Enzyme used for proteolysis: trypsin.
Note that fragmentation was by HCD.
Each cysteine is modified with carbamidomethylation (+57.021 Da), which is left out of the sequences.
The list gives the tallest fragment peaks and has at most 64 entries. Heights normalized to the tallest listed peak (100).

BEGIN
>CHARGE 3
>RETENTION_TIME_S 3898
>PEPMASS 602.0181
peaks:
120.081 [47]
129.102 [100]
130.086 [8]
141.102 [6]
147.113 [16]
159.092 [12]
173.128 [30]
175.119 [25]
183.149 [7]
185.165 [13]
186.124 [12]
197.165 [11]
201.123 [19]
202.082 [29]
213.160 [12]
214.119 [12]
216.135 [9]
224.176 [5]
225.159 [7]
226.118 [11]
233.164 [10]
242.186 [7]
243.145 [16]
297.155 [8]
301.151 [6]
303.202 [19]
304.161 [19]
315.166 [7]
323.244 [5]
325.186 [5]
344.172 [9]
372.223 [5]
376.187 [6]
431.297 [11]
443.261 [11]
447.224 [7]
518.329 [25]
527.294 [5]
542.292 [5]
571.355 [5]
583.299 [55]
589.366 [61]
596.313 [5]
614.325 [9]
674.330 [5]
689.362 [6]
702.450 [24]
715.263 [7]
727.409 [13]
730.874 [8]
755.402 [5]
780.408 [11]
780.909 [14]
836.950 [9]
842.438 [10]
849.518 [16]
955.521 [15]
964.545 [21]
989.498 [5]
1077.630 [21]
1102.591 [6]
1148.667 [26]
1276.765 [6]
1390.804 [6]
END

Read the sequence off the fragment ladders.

The precursor ion at m/z 602.0181 carries charge 3+, so its neutral mass is 1803.032 Da.

y series, reading in from the C-terminus, initial value water plus a proton (19.018):
y1 147.113: +128.095 = K
y? 303.202: +156.089 = tentatively R, or G + V, order unknown
y? 431.297: +128.095 = K
y? 518.329: +87.032 = S
y? 589.366: +71.037 = A
y? 702.450: +113.084 = L/I
y? 849.518: +147.068 = F
y? 964.545: +115.027 = D
y? 1077.630: +113.085 = L/I
y? 1148.667: +71.037 = A
y? 1276.765: +128.098 = K
y? 1390.804: +114.039 = N
Taking the last y ion from MH+ leaves 413.24 = a stretch that the mass alone does not identify

Stepping through the b ions from the N-terminus, beginning from a proton (1.007):
b2 201.123: +200.116 = tentatively L/I + S, or T + V, order unknown
b3 315.166: +114.043 = N
b? 727.409: +412.243 = a stretch that the mass alone does not identify
b? 955.521: +228.112 = tentatively D + L/I, or E + V, or M + P, order unknown
b? 1102.591: +147.070 = F

Joining the ladders at b 315.166 and y 1390.804: 99.08 = V

These steps get as far as (200.116 Da)NVNKALDFLASK(156.089 Da)K, leaving the gaps open. Mass does not tell L from I, so L stands for either.

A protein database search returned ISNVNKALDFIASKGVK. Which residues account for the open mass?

Gap 200.116 -> IS (200.116)
Gap 156.089 -> GV (156.090)
The peptide's calculated mass is 1803.025 Da.

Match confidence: 99%
Peak identities: {"F immonium": 120.081, "y1-H2O": 129.102, "y1-NH3": 130.086, "y1": 147.113, "a2": 173.128, "int. KG": 186.124, "b2": 201.123, "int. SN": 202.082, "int. NV": 214.119, "int. SK": 216.135, "int. NK": 243.145, "b3-H2O": 297.155, "int. SNV": 301.151, "y3": 303.202, "b3": 315.166, "int. SKGV": 372.223, "int. LDF": 376.187, "y4": 431.297, "int. ALDF": 447.224, "y5": 518.329, "y6-H2O": 571.355, "y6": 589.366, "y7": 702.450, "b7": 727.409, "y8": 849.518, "b9": 955.521, "y9": 964.545, "y10": 1077.630, "b10": 1102.591, "y11": 1148.667, "y12": 1276.765, "y13": 1390.804}